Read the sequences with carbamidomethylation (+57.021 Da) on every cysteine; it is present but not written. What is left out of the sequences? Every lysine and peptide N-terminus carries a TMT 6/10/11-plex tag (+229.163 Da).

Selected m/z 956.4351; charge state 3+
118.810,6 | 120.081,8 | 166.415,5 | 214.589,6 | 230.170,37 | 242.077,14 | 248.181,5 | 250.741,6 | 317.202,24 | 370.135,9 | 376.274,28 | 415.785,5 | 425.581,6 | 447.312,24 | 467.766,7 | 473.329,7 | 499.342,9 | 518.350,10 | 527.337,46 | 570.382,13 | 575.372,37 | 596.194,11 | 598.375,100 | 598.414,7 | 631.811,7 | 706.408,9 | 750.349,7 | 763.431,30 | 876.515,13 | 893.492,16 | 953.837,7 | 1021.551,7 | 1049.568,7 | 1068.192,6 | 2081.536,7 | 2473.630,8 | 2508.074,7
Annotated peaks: 376.274 [y1 +K], 447.312 [y2 +A], 518.350 [y3 +A], 575.372 [y4 +G], 706.408 [y5 +M], 763.431 [y6 +G], 876.515 [y7 +L], 317.202 [b1 +S], 527.337 [b3 +PL], 598.375 [b4 +A], 893.492 [b7-H3PO4], 1021.551 [b9-H3PO4], 499.342 [a3], 570.382 [a4], 120.081 [immonium F], 230.170 [whole tag]
Possible identities:
- SPLAPS(ph)EGAGS(ph)DVFDGDLGMGAAK	near certain
Elemental formula: C111[13C]8H191N27[15N]2O46P2S; Matched intensity: 74%; Bond coverage: 10 of 23; Observed mass: 2866.283 Da; Residues the ladder does not order: P2-L3, P5-D17

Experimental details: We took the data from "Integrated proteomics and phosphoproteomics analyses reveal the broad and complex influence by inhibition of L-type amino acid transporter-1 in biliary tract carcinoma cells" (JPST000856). The material is from Homo sapiens. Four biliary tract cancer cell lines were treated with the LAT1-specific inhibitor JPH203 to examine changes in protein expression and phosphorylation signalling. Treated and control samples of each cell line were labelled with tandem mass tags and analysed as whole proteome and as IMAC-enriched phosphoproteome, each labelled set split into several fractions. Experimental condition: strain: HuCCT1; material: biliary tract cancer cells; extract: IMAC phosphopeptide enrichment. Enzyme used for proteolysis: trypsin. The instrument was Q Exactive.